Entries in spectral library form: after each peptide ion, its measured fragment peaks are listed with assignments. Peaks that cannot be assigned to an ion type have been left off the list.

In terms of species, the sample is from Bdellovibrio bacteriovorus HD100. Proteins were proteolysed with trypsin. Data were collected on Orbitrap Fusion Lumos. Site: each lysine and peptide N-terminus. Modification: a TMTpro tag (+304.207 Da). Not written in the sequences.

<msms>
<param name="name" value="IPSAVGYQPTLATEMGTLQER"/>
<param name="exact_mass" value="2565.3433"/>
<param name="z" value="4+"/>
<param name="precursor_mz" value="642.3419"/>
<MZ>136.076 171.112 175.119 193.097 221.092 286.177 292.128 349.149 383.226 390.302 418.297 432.219 545.303 584.369 602.383 645.423 646.349 673.420 703.372 772.488 829.513 834.410 945.443 963.455 992.571 1064.501 1065.501 1120.630 1135.542 1136.543 1248.621</MZ>
<i>237 67 121 176 82 68 80 94 80 136 999 165 89 174 287 99 162 789 588 200 309 288 74 114 85 107 124 137 102 136 78</i>
<assignment>"imm(Y)" "internal AV" "y1" "internal GY-28" "internal GY" "internal TLA" "internal YQ" "internal GYQ" "internal PTLA" "a1" "b1" "y3" "y4" "b3-18" "b3" "a4" "y5" "b4" "y6" "b5" "b6" "y7" "y8-18" "y8" "b7" "y9" "y9 isotope" "b8" "y10" "y10 isotope" "y11"</assignment>
</msms>
Match confidence: 99%

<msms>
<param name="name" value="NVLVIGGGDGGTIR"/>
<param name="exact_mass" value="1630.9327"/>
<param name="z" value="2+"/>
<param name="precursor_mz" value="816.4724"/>
<MZ>271.176 287.098 288.201 305.213 391.261 419.256 446.270 490.329 503.291 518.324 603.412 618.318 631.407 702.481 730.475 732.360 772.354 789.382 807.465 807.957 900.581 902.464 1001.532 1114.617 1129.649 1213.686 1344.735</MZ>
<i>23 29 30 83 40 379 22 151 999 321 31 25 433 40 459 61 49 328 87 115 60 314 271 270 150 161 28</i>
<assignment>"y2-17" "internal GGGD" "y2" "tag ion" "a1" "b1" "y4" "a2" "y5" "b2" "a3" "y6" "b3" "a4" "b4" "y8" "y9-17" "y9" "precursor-18^2+" "precursor-17^2+" "b6" "y10" "y11" "y12" "b9" "y13" "b12"</assignment>
</msms>
Match confidence: 99%